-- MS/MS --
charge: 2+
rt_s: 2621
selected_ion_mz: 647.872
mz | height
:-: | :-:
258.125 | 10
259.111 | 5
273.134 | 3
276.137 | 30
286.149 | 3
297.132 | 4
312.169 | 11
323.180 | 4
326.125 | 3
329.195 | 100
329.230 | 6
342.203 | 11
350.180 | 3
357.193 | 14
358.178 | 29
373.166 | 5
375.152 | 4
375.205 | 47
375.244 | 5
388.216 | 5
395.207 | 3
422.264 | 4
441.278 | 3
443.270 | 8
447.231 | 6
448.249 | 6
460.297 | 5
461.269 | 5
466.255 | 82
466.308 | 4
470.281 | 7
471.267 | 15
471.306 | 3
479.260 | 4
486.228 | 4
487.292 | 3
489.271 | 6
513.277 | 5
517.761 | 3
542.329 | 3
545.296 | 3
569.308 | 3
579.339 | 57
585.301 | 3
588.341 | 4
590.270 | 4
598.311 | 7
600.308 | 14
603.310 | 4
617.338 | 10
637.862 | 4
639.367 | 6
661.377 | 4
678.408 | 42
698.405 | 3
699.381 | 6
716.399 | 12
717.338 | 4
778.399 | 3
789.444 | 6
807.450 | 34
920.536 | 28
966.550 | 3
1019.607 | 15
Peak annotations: {"y3": 329.195, "y4": 466.255, "y5": 579.339, "b3": 375.205, "y6": 678.408, "y7": 807.450, "b2": 276.137, "b3-NH3": 358.178, "y8": 920.536, "b4-NH3": 471.267, "y9": 1019.607, "b3-H2O": 357.193, "b5-NH3": 600.308, "b6": 716.399, "y3-NH3": 312.169, "internal VLE": 342.203, "b2-H2O": 258.125, "b5": 617.338, "b4-H2O": 470.281, "b6-NH3": 699.381, "y7-H2O": 789.444, "internal FVLE": 489.271, "b2-NH3": 259.111, "y6-NH3": 661.377, "internal EVIH": 479.260, "b8": 966.550}
Matches:
1. QFVLEVIHPGR, near certain, 99%
Bonds covered: 7 of 10; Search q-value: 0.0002; Observed mass: 1293.729 Da; Order taken from the database: Q1-F2, P9-R11

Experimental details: The sample was prepared from Hordeum vulgare. The study characterises the proteome of barley mitotic metaphase chromosomes purified by flow cytometric sorting, testing several nuclease-assisted protein extraction and peptide fractionation protocols. Enrichment of chromosomal proteins was assessed against the original root-tip homogenate and the chromosome-depleted fraction. Experimental condition: strain: Morex. Proteins were proteolysed with trypsin. Instrument of acquisition: maXis.